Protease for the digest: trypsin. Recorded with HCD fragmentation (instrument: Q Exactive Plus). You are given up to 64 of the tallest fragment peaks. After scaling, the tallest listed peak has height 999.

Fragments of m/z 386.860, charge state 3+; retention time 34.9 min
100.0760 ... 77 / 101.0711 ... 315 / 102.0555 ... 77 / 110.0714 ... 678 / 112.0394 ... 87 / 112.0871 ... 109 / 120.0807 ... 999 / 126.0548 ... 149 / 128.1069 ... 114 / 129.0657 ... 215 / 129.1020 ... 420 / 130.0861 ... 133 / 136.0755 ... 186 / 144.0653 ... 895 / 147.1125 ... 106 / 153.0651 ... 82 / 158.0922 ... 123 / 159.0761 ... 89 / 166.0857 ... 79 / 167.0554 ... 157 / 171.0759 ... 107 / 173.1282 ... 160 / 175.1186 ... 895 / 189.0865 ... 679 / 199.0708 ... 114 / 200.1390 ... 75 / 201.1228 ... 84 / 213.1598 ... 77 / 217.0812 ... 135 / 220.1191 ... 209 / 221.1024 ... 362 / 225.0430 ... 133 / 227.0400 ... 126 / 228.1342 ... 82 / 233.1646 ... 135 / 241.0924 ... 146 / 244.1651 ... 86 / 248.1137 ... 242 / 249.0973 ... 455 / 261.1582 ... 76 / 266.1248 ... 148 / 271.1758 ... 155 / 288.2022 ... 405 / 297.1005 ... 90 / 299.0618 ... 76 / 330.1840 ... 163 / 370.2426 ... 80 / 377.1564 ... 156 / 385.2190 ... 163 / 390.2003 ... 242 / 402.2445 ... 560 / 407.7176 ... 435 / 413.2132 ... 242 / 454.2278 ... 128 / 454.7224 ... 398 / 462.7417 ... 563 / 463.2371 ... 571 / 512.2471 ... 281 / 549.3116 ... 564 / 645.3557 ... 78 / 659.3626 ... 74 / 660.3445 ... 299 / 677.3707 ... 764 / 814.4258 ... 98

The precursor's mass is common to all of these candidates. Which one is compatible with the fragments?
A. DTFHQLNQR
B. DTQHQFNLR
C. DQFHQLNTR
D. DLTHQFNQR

The answer is DTQHQFNLR, option B. Matched b and y ion counts: 2 for A, 8 for B, 1 for C and 1 for D.

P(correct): 0.99
What each peak is: 101.0711 [Q immonium]; 110.0714 [H immonium]; 112.0871 [R-NH3 immonium]; 120.0807 [F immonium]; 158.0922 [y1-NH3]; 175.1186 [y1]; 189.0865 [a2]; 199.0708 [b2-H2O]; 200.1390 [internal-NL-CO]; 217.0812 [b2]; 228.1342 [internal-NL]; 266.1248 [internal-QH]; 271.1758 [y2-NH3]; 288.2022 [y2]; 385.2190 [y3-NH3]; 402.2445 [y3]; 407.7176 [y6++]; 463.2371 [y7-NH3++]; 549.3116 [y4]; 660.3445 [y5-NH3]; 677.3707 [y5]; 814.4258 [y6]